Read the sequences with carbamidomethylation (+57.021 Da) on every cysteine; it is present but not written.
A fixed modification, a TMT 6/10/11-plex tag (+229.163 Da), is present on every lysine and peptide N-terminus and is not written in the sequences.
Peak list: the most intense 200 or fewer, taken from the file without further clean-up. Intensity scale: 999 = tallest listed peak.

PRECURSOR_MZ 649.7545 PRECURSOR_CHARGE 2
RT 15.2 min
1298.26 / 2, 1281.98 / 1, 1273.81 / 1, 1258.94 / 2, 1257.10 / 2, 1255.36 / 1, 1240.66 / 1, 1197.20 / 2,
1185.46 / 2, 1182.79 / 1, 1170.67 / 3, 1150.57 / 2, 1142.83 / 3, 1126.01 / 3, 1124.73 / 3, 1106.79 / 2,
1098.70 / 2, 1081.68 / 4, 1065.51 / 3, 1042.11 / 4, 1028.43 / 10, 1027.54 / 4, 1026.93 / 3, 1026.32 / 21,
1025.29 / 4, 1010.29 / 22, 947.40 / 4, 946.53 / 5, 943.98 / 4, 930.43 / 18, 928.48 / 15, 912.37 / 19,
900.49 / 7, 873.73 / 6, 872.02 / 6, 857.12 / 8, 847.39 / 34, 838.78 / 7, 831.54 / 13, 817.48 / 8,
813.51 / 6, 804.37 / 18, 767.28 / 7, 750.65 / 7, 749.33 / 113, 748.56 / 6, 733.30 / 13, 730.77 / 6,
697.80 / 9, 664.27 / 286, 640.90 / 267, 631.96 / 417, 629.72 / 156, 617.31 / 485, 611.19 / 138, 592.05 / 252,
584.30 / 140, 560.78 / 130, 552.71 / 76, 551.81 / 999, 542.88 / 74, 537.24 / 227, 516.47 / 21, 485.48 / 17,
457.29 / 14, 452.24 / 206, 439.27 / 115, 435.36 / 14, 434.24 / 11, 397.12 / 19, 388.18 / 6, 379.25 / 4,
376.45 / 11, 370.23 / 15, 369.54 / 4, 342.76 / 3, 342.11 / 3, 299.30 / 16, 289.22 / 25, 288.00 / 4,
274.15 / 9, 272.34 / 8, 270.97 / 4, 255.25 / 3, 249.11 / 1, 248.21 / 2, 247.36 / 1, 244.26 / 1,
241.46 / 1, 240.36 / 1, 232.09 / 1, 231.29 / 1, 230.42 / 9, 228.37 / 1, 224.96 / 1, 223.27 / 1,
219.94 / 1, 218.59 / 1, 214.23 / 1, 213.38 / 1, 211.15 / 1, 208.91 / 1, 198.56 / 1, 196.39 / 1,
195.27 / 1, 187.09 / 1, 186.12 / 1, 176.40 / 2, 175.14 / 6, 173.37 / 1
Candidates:
1. S[Phospho]AS[Phospho]PDYNR (99%)
Modifications: phosphorylation on S1 and phosphorylation on S3; Molecular formula: C45[13C]4H78N13[15N]O23P2; Calculated mass: 1297.4944 Da; Bond coverage: 3 of 7; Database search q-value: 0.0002; Protein match: E3 ubiquitin-protein ligase TRIP12 (TRIP12, Q14669); Species: Homo sapiens; Precursor neutral mass: 1297.494 Da; Order not shown by the fragments: S1-S3, P4-D5, N7-R8
Marked peaks: 617.31 = b3-H2O; 664.27 = y5; 640.90 = parent-H2O 2+; 537.24 = b3-H3PO4; 452.24 = y3; 749.33 = b5-H3PO4; 847.39 = b5; 289.22 = y2; 1010.29 = b6; 1026.32 = b7-H3PO4; 912.37 = b6-H3PO4; 370.23 = b2-H3PO4

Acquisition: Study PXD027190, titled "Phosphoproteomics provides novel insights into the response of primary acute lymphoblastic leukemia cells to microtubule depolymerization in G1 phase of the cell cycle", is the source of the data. The material is from Homo sapiens. Recorded for this sample: strain: ALL-5 primary acute lymphoblastic leukemia cells; material: cells (G1 phase, elutriated); health: acute lymphoblastic leukemia; medium: Iscove's Modified Dulbecco's Medium with supplements; extract: phosphopeptide enriched (TiO2 and Fe-NTA). Protease for the digest: trypsin. These spectra were measured on Orbitrap Fusion Lumos. Expect fragment mass errors of up to 0.5 m/z.